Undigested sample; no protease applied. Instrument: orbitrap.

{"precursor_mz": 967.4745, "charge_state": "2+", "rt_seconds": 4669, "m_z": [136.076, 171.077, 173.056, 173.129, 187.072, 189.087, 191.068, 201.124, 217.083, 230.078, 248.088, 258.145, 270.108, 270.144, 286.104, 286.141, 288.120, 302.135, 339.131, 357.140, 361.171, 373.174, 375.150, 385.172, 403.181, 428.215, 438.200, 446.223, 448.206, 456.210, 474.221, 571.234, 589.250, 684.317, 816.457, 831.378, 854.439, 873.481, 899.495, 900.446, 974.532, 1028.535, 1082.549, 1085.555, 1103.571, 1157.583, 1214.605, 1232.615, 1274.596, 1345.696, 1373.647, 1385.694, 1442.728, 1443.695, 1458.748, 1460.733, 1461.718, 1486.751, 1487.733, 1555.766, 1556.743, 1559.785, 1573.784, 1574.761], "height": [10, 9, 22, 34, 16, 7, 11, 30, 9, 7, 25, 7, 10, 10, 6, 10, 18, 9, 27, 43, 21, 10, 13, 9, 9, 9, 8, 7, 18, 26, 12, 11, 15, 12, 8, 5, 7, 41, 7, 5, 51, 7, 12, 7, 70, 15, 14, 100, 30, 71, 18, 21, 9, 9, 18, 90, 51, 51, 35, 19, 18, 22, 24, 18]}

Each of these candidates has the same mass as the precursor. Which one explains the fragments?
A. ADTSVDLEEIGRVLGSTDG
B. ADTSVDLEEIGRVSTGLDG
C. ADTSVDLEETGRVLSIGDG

C

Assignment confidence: 0.99
Annotated peaks: y(2) +DG (191.068) | y(3) +G (248.088) | y(4) +I (361.171) | y(5) +S (448.206) | y(8) +RVL (816.457) | y(9) +G (873.481) | y(10) +T (974.532) | y(11) +E (1103.571) | y(12) +E (1232.615) | y(13) +L (1345.696) | y(14) +D (1460.733) | y(15) +V (1559.785) | b(2) +AD (187.072) | b(3) +T (288.120) | b(4) +S (375.150) | b(5) +V (474.221) | b(6) +D (589.250) | b(8) +LE (831.378) | b(12) (1274.596) | b(13) +V (1373.647) | b(14) +L (1486.751) | b(15) +S (1573.784) | y(2)-H2O (173.056) | y(3)-H2O (230.078) | y(11)-H2O (1085.555) | y(12)-H2O (1214.605) | y(14)-H2O (1442.728) | y(14)-NH3 (1443.695) | b(3)-H2O (270.108) | b(4)-H2O (357.140) | b(5)-H2O (456.210) | b(6)-H2O (571.234) | b(7)-H2O (684.317) | b(15)-H2O (1555.766) | b(15)-NH3 (1556.743) | a(5) (446.223) | a(14) (1458.748) | int(TS-H2O) (171.077) | int(LS-CO) (173.129) | int(TS) (189.087) | int(LS) (201.124) | int(DT) (217.083) | int(SIG) (258.145) | int(IGD) (286.141) | int(SVD) (302.135) | int(SIGD) (373.174) | int(DTSV) (403.181)